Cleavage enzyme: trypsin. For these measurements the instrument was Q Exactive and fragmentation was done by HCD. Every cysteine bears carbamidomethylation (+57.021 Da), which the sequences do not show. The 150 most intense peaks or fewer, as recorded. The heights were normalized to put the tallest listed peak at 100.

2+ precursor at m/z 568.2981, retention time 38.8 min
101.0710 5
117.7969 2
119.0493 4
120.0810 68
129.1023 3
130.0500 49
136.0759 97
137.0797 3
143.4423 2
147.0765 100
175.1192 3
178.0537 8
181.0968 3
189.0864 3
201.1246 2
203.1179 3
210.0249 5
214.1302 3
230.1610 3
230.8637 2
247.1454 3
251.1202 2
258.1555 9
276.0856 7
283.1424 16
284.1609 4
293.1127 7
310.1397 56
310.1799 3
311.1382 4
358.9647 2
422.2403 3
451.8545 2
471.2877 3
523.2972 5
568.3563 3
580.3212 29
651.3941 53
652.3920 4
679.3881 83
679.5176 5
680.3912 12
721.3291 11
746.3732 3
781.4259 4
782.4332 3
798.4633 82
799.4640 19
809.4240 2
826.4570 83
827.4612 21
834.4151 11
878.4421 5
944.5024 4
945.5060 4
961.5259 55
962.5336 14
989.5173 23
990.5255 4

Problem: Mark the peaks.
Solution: y(1) = 147.0765; y(2) = 310.1397; y(8) = 878.4421; b(2) = 258.1555; b(5) = 523.2972; b(6) = 580.3212; b(7) = 679.3881; b(8) = 826.4570; b(9) = 989.5173; y(1)-NH3 = 130.0500; y(2)-NH3 = 293.1127; b(8)-NH3 = 809.4240; a(2) = 230.1610; a(7) = 651.3941; a(8) = 798.4633; a(9) = 961.5259; int VF = 247.1454; int FY-CO = 283.1424; int FY = 311.1382; int PPAGV = 422.2403; Imm-Q = 101.0710; Imm-F = 120.0810; Imm-Y = 136.0759; Imm-Y M+1 = 137.0797; a(7) M+1 = 652.3920; b(7) M+1 = 680.3912; a(8) M+1 = 799.4640; b(8) M+1 = 827.4612; a(9) M+1 = 962.5336; b(9) M+1 = 990.5255

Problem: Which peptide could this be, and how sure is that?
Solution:
1) RTPPAGVFYQ | 0.99

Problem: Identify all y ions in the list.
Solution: y1, y2 and y8.

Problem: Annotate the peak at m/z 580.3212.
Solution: The peak at m/z 580.3212 is b(6): the first 6 residues (RTPPAG), charge 1+.

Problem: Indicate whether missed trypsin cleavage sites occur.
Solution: The sequence shows 1: after R1.

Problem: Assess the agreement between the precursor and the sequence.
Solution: The error is -0.5 ppm, given a calculated m/z of 568.2984.